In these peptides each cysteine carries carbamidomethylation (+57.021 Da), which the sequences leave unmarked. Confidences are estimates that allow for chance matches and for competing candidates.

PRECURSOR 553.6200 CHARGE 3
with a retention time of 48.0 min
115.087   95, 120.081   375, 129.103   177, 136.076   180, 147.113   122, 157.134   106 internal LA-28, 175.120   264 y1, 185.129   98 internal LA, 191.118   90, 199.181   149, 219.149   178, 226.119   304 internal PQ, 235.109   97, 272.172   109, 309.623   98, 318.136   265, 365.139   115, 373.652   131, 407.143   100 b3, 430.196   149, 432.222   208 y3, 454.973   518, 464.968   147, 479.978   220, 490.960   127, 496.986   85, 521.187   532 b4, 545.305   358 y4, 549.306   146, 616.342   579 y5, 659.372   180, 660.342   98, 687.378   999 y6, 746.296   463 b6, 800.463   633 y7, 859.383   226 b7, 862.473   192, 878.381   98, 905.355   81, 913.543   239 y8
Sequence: M(ox)MQNPQILAALQER
Confidence: likely, 75%
Lower-ranked matches: MM(ox)QNPQILAALQER [unlikely, 20%]
Same sequence; the site is what is uncertain.
Protein match: Nucleosome assembly protein 1-like 1 (NAP1L1, P55209)
Species: Homo sapiens

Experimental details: The sample originates from Homo sapiens. The experiment used HCD for fragmentation.